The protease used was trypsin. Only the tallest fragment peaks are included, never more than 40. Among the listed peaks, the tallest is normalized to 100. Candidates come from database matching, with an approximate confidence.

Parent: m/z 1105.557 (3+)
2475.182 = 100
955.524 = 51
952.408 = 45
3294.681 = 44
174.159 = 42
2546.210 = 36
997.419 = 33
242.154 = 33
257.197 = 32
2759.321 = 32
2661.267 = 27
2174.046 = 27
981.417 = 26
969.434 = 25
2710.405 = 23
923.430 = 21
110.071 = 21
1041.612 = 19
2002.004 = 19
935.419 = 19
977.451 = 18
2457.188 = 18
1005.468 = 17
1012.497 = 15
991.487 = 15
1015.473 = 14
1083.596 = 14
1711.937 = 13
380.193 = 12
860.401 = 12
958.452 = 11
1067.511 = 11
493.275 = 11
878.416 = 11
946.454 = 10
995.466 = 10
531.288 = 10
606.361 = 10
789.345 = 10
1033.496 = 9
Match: LQLTVVDAPGFGDSIDNTDSWKPIVDEINR
Posterior probability: 90%
Modifications: none
Chemical formula: C146H228N38O50
Theoretical neutral mass: 3313.6467 Da
Bond coverage: 10 of 29
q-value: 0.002
Measured neutral mass: 3313.649 Da
Matched peaks:
- b2, 242.15
- y4, 531.29
- y8, 955.52
- y9, 1083.60
- y17, 2002.00
- y19, 2174.05
- b23, 2457.19
- y22, 2475.18
- y23, 2546.21
- y24, 2661.27